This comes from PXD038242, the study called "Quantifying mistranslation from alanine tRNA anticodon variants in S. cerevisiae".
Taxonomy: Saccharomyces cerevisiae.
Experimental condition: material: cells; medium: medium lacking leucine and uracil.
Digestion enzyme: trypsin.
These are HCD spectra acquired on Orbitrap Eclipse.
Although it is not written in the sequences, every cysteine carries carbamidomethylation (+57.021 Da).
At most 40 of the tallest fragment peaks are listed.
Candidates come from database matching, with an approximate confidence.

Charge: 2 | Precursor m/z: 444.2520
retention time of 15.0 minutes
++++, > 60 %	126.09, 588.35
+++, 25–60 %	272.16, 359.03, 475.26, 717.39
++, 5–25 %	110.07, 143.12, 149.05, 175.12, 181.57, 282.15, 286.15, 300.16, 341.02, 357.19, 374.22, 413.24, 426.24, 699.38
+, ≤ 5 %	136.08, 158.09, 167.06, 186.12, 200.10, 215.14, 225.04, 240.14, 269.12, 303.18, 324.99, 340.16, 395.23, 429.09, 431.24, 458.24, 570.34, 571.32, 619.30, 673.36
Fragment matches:
y1: 175.12
y2: 303.18
y3: 374.22
y4: 475.26
y5: 588.35
y6: 717.39
b2: 300.16
b3: 413.24
y1-NH3: 158.09
y2-NH3: 286.15
y4-NH3: 458.24
y5-H2O: 570.34
y5-NH3: 571.32
y6-H2O: 699.38
b2-H2O: 282.15
b3-H2O: 395.23
a1: 143.12
a2: 272.16
int(AQ): 200.10
int(LT): 215.14
Imm-K(ac)-NH3: 126.09
ID: K[+42.0106]ELTAQR (confidence 95%)
Calculated mass: 886.4872 Da
Error: +2.5 ppm
Matched intensity: 77%
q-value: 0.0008
From protein: Cell division control protein 10 (CDC10, P25342)
Position in protein: 128-134
Taxon: Saccharomyces cerevisiae
Order not shown by the fragments: none